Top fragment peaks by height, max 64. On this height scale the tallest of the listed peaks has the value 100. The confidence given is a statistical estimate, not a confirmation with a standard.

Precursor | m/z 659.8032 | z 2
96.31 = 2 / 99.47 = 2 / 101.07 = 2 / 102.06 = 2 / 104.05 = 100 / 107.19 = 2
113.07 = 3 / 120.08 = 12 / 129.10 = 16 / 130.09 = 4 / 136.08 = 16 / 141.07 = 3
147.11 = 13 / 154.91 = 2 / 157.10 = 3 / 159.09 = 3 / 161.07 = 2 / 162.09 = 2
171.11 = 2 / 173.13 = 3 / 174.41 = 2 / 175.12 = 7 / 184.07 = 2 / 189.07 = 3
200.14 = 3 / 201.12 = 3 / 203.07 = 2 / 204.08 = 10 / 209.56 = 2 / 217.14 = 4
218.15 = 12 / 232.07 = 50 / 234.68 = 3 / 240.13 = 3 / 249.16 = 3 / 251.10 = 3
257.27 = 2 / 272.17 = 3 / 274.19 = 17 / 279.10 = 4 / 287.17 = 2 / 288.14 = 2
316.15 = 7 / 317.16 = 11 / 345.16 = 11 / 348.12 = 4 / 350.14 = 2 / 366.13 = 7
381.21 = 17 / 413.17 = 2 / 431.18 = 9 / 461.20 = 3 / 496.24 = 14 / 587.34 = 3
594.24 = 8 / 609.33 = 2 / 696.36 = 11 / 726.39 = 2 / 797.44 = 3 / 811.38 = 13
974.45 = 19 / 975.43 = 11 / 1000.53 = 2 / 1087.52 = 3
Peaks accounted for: 147.11 is y1, 218.15 is y2, 381.21 is y3, 496.24 is y4, 609.33 is y5, 696.36 is y6, 811.38 is y7, 974.45 is y8, 1087.52 is y9, 232.07 is b2, 345.16 is b3, 129.10 is y1-H2O, 130.09 is y1-NH3, 200.14 is y2-H2O, 201.12 is y2-NH3, 204.08 is a2, 317.16 is a3, 203.07 is int. DS, 251.10 is int. YD-CO, 279.10 is int. YD, 316.15 is int. DSL, 348.12 is int. YDS-H2O, 350.14 is int. DYA, 366.13 is int. YDS, 431.18 is int. DSLD, 104.05 is imm(M), 136.08 is imm(Y)
First choice: (carb)-GMIYDSLDYAK (firm, 99%)
Formula: C58H87N13O20S
Theoretical neutral mass: 1317.5911 Da
Cleavages seen: 9 of 10
Protein's organism: Homo sapiens
Observed mass: 1317.592 Da

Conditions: The sample was obtained from Homo sapiens. The sample: material: lung tissue; clinical group: lung squamous cell carcinoma tumor; method: label-free LC-MS/MS, Q Exactive, basic reversed-phase fractionation; fraction: bRPLC fraction 12. Fragmented by HCD.